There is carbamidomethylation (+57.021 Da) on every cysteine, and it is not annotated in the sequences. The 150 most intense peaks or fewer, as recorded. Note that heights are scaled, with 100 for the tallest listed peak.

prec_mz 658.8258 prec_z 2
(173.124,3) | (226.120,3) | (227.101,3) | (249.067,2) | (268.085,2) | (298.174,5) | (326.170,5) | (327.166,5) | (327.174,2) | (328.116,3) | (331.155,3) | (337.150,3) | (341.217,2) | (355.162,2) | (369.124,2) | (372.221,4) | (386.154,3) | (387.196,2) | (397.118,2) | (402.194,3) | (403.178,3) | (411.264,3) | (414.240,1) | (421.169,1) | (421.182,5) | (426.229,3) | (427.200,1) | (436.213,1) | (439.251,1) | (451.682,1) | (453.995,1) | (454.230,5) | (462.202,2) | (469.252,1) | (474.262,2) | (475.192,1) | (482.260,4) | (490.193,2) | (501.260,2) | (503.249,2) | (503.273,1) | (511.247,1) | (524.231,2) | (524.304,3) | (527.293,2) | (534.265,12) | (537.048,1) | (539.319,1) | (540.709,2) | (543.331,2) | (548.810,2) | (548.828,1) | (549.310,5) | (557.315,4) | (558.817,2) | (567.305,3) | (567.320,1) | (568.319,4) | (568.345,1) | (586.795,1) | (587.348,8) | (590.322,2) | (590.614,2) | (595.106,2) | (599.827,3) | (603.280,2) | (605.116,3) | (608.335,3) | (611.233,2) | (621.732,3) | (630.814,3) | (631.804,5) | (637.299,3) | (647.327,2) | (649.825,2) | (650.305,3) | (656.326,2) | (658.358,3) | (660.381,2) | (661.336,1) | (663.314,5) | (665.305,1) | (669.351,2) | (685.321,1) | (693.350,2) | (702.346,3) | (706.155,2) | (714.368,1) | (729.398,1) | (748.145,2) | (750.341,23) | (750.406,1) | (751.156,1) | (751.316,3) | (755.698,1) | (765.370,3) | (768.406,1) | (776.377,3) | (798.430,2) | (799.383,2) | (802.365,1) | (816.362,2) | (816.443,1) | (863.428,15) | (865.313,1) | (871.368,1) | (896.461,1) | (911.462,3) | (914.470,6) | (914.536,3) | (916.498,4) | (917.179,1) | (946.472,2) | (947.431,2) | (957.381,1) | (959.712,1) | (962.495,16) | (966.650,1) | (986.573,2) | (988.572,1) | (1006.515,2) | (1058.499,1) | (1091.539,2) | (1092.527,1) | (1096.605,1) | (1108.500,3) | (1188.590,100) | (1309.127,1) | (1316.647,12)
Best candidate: GAPEVISEICNK (almost certain, 99%)
Mods: only the fixed ones; Formula: C55H93N15O20S; Monoisotopic mass: 1315.6442 Da; Precursor error: -5.4 ppm; Bond coverage: 8 of 11; Protein's organism: Saccharomyces cerevisiae; Neutral mass: 1315.637 Da; Order not fixed by the main ion series: G1-A2, C10-K12
Peaks accounted for: y10 1188.59, y6 750.34, y8 962.50, y7 863.43, p 1316.65, y4 534.27, b5 454.23, int PEV 326.17, y5 663.31, a4 327.17, b6-H2O 549.31, y3 421.18, b3 226.12, b8-H2O 765.37, int PE 227.10, p-NH3 2+ 650.31, b6 567.31, y3-H2O 403.18, b4-H2O 337.15, int PEV M+1 327.17, p-H2O 2+ 649.83, b4 355.16, int SEIC 490.19, y9 1091.54, a6 539.32, b9 896.46, b5-H2O 436.21, int PEVI 439.25

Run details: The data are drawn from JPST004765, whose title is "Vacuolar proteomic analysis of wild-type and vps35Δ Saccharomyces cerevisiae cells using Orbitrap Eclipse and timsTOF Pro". Organism(s): Saccharomyces cerevisiae. Vacuoles isolated from stationary-phase yeast cells; label-free LC-MS/MS acquired on Orbitrap Eclipse and timsTOF Pro for cross-validation. Sample conditions: strain: BY4741; material: isolated vacuoles; genotype: wild type; time: stationary phase. The protease used was trypsin.